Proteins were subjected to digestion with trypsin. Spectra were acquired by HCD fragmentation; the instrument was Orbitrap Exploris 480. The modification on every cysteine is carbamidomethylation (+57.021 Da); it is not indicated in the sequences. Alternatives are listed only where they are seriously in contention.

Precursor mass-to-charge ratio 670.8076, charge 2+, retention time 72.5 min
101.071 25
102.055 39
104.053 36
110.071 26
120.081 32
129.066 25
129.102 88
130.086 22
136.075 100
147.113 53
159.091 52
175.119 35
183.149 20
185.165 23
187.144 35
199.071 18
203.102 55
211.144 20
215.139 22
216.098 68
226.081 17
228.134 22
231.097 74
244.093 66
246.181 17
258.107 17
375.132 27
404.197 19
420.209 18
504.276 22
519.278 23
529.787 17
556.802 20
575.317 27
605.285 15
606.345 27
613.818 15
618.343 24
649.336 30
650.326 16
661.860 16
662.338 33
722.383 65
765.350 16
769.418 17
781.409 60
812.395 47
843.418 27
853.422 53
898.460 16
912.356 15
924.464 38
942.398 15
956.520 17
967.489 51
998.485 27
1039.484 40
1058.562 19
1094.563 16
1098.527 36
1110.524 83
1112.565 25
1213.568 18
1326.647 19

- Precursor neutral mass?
  (m/z − 1.00728) × 2 = 1339.601 Da.

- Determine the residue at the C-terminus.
  R = arginine.

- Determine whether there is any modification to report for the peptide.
  No, none to report.

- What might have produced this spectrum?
  1. TEADAMFASIER | 0.99

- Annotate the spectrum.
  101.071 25 ?
102.055 39 imm(E)
104.053 36 imm(M)
110.071 26 ?
120.081 32 imm(F)
129.066 25 ?
129.102 88 ?
130.086 22 ?
136.075 100 ?
147.113 53 ?
159.091 52 ?
175.119 35 y1
183.149 20 ?
185.165 23 ?
187.144 35 ?
199.071 18 ?
203.102 55 a2
211.144 20 ?
215.139 22 ?
216.098 68 ?
226.081 17 ?
228.134 22 ?
231.097 74 b2
244.093 66 ?
246.181 17 ?
258.107 17 int ADA
375.132 27 ?
404.197 19 ?
420.209 18 ?
504.276 22 y4
519.278 23 ?
529.787 17 ?
556.802 20 ?
575.317 27 y5
605.285 15 ?
606.345 27 ?
613.818 15 ?
618.343 24 ?
649.336 30 ?
650.326 16 ?
661.860 16 ?
662.338 33 ?
722.383 65 y6
765.350 16 ?
769.418 17 ?
781.409 60 ?
812.395 47 ?
843.418 27 ?
853.422 53 y7
898.460 16 ?
912.356 15 ?
924.464 38 y8
942.398 15 ?
956.520 17 ?
967.489 51 ?
998.485 27 ?
1039.484 40 y9
1058.562 19 ?
1094.563 16 ?
1098.527 36 ?
1110.524 83 y10
1112.565 25 ?
1213.568 18 ?
1326.647 19 ?
Looks chimeric with: NEMWYVVSADK, charge 2, m/z 671.31; its peaks: 147.11: y1, 244.09: b2, 375.13: b3, 420.21: y4, 519.28: y5, 618.34: y6, 781.41: y7, 967.49: y8, 1098.53: y9